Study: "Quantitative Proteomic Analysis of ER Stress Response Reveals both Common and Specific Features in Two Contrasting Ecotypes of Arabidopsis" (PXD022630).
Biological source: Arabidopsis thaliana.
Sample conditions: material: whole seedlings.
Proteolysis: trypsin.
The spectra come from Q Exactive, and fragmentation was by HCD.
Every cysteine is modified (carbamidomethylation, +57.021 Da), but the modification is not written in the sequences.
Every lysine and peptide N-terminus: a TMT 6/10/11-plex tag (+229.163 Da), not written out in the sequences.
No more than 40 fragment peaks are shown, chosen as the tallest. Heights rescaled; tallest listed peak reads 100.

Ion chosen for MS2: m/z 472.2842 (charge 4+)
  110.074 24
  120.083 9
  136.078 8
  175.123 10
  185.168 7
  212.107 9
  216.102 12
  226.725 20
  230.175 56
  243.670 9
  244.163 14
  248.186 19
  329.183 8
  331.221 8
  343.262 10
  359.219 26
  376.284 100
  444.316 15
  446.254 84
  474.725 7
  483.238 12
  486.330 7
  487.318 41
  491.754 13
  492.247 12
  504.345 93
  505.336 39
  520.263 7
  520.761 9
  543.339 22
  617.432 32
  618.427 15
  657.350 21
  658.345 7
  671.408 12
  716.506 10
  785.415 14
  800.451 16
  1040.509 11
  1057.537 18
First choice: TDPNQNTGIVIQK
Confidence: 99%
Error: +21.3 ppm
Bonds covered: 9 of 12
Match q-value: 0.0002
Neutral mass: 1885.108 Da
Fragment ions: 212.107 int(PN), 216.102 int(NT), 230.175 tag ion, 244.163 y2-NH3++, 331.221 b1+, 376.284 y1+, 446.254 b2+, 486.330 y2-H2O+, 487.318 y2-NH3+, 504.345 y2+, 617.432 y3+, 618.427 y3+ isotope, 657.350 b4+, 658.345 b4+ isotope, 716.506 y4+, 785.415 b5+, 1040.509 b8-NH3+, 1057.537 b8+